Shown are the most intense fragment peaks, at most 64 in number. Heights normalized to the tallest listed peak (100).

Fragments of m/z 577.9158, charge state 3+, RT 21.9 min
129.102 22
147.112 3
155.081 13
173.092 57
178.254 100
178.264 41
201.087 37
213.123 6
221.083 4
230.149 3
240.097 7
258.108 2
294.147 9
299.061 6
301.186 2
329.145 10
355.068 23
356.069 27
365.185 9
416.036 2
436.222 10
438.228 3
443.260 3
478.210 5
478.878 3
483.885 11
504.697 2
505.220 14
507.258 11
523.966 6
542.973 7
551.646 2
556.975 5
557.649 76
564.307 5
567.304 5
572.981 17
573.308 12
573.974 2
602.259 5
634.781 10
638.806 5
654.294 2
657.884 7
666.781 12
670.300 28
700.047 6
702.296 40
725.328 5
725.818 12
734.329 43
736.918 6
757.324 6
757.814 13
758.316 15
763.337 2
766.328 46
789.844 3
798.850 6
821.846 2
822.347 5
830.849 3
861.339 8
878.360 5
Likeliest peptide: AEQAERYDDM(ox)ASAMK [medium, 70%] / AEQAERYDDMASAM(ox)K [very low, 30%]
Too few site-determining ions to place the modification firmly.
Precursor neutral mass: 1730.726 Da
Fragment annotation, taking the likeliest candidate:
129.102 22 y1-18
147.112 3 y1
155.081 13 none
173.092 57 a2
178.254 100 none
178.264 41 none
201.087 37 b2
213.123 6 none
221.083 4 none
230.149 3 none
240.097 7 none
258.108 2 none
294.147 9 none
299.061 6 none
301.186 2 none
329.145 10 b3
355.068 23 none
356.069 27 none
365.185 9 none
416.036 2 none
436.222 10 y4
438.228 3 none
443.260 3 none
478.210 5 none
478.878 3 none
483.885 11 none
504.697 2 none
505.220 14 none
507.258 11 y5
523.966 6 none
542.973 7 none
551.646 2 none
556.975 5 none
557.649 76 none
564.307 5 none
567.304 5 none
572.981 17 none
573.308 12 none
573.974 2 none
602.259 5 y10(2+)
634.781 10 y11-64(2+)
638.806 5 none
654.294 2 y6
657.884 7 none
666.781 12 y11(2+)
670.300 28 y12-64(2+)
700.047 6 none
702.296 40 y12(2+)
725.328 5 none
725.818 12 none
734.329 43 y13-64(2+)
736.918 6 none
757.324 6 y13-18(2+)
757.814 13 y13-17(2+)
758.316 15 y13-17(2+) isotope
763.337 2 none
766.328 46 y13(2+)
789.844 3 none
798.850 6 y14-64(2+)
821.846 2 y14-18(2+)
822.347 5 none
830.849 3 y14(2+)
861.339 8 none
878.360 5 none

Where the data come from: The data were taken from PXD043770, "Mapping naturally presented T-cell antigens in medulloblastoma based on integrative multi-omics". The origin of the sample is Homo sapiens. Experimental condition: material: brain tumor tissue; clinical group: medulloblastoma; extract: HLA class II immunoprecipitation (Tü39 and L243). No protease was used to prepare these peptides. Spectra were acquired by HCD fragmentation; the instrument was Orbitrap Fusion Lumos.